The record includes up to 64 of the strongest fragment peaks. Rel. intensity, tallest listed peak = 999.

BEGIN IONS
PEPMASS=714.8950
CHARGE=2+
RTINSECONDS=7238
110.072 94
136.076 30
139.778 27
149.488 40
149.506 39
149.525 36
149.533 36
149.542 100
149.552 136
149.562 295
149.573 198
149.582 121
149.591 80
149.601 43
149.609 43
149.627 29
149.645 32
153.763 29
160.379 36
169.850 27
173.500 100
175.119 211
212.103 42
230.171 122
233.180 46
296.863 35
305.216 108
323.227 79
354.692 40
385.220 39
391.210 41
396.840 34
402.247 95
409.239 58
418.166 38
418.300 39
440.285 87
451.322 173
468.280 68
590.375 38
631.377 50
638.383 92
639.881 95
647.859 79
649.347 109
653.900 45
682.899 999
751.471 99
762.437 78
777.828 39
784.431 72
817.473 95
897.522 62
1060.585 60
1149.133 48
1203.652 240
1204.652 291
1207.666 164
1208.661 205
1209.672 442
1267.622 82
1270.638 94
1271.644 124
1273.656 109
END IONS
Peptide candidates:
1. [+304.2071]-YLGLM[+15.9949]ENLR - 0.90
Chemical formula: C57[13C]7H106N14[15N]2O18S; Intensity explained: 29%; Bonds covered: 5 of 8; Source protein: Unconventional myosin-Ic (Myo1c, Q9WTI7); Position in protein: 648-656; Taxon: Mus musculus
Ions assigned: 175.119 -> y1, 402.247 -> y3, 468.280 -> b1, 638.383 -> b3, 751.471 -> b4, 385.220 -> y3-17, 784.431 -> y7-64, 897.522 -> y8-64, 440.285 -> a1, 682.899 -> precursor-64(2+), 136.076 -> Y immonium, 305.216 -> cleaved tag

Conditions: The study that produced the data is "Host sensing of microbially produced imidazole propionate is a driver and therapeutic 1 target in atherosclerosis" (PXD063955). In terms of species, the sample is from Mus musculus. Digestion was done with trypsin. The spectra come from Orbitrap Fusion, and fragmentation was by HCD.